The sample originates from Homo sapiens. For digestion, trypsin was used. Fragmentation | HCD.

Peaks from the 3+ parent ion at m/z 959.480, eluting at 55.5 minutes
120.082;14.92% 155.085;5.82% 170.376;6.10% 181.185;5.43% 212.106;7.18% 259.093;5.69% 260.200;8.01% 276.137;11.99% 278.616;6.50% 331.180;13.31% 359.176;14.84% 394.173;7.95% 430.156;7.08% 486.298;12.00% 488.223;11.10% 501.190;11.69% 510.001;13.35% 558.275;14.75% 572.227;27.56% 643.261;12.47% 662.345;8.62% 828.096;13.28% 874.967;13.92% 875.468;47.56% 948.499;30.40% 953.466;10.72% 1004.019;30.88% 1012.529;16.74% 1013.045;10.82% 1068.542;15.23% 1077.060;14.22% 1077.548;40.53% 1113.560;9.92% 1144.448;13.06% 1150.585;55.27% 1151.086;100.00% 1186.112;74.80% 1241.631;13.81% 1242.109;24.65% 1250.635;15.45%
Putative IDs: {"AGTFQ[+0.9840]AFEQFGQQLLAHGHYASPEIK": "leaning"}
Neutral mass: 2875.418 Da
Marked peaks: 1151.086 = y20++ isotope, 1186.112 = y21++, 1150.585 = y20++, 1004.019 = y18-NH3++, 948.499 = y17++, 1242.109 = y22-NH3++, 1012.529 = y18++, 1250.635 = y22++, 1068.542 = y19-NH3++, 120.082 = immonium F, 359.176 = b4-H2O, 1077.060 = y19++, 874.967 = y16++, 1241.631 = y22-H2O++, 486.298 = y4, 276.137 = internal-QF, 488.223 = b5-H2O, 953.466 = precursor-H2O+++, 260.200 = y2, 212.106 = b3-H2O